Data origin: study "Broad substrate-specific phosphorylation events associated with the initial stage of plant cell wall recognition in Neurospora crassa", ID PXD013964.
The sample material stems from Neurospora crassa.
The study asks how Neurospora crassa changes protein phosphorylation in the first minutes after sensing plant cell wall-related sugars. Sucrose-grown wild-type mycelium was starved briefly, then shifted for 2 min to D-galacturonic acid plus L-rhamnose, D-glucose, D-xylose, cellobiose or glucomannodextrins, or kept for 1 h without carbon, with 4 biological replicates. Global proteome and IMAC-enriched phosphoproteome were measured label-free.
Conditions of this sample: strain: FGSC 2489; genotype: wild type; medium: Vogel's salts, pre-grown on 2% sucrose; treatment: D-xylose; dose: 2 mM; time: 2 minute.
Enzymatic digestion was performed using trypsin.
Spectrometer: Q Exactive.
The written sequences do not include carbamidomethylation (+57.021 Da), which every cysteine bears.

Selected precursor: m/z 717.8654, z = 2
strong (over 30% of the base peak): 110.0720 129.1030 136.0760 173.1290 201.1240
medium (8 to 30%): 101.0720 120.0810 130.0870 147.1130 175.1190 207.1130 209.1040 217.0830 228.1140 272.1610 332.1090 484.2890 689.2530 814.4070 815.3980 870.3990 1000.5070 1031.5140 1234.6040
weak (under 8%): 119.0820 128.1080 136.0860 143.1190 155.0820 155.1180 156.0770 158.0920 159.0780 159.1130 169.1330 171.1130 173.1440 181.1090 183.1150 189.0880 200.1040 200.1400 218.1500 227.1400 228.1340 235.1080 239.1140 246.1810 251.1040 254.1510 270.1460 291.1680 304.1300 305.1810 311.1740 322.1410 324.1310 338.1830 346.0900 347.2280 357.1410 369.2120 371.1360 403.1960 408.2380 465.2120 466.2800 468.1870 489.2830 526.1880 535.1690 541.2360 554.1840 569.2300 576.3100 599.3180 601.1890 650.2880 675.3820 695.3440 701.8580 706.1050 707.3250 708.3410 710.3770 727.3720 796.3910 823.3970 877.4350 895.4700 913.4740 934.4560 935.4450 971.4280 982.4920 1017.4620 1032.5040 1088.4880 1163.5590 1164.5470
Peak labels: y1 (147.1130); y2 (246.1810); y3 (347.2280); y4 (484.2890); y5 (599.3180); y6 (727.3720); y7 (814.4070); y8 (913.4740); y9 (1000.5070); y10 (1163.5590); y11 (1234.6040); b2 (201.1240); b3 (272.1610); b10 (1088.4880); y1-H2O (129.1030); y1-NH3 (130.0870); y4-H2O (466.2800); y7-H2O (796.3910); y8-H2O (895.4700); y9-H2O (982.4920); b2-H2O (183.1150); b3-H2O (254.1510); a2 (173.1290); VA-CO internal (143.1190); VA internal (171.1130); AY-CO internal (207.1130); AY internal (235.1080); HT internal (239.1140); YS internal (251.1040); AYS-H2O internal (304.1300); AYS internal (322.1410); HTV internal (338.1830); SQDH internal (468.1870); immonium Q (101.0720); immonium H (110.0720); immonium Y (136.0760)
Candidate: TVAYSVSQDHTVK (secure, 99%)
PTMs: none; Chemical formula: C62H99N17O22; Monoisotopic mass: 1433.7151 Da; Precursor mass error: +0.8 ppm; Matched intensity: 65%; Bond coverage: 11 of 12; From protein: Ribosome biogenesis protein ytm1 (ytm1, Q9C2I5); Location: 306-318; Species: Neurospora crassa; Order not fixed by the main ion series: T1-V2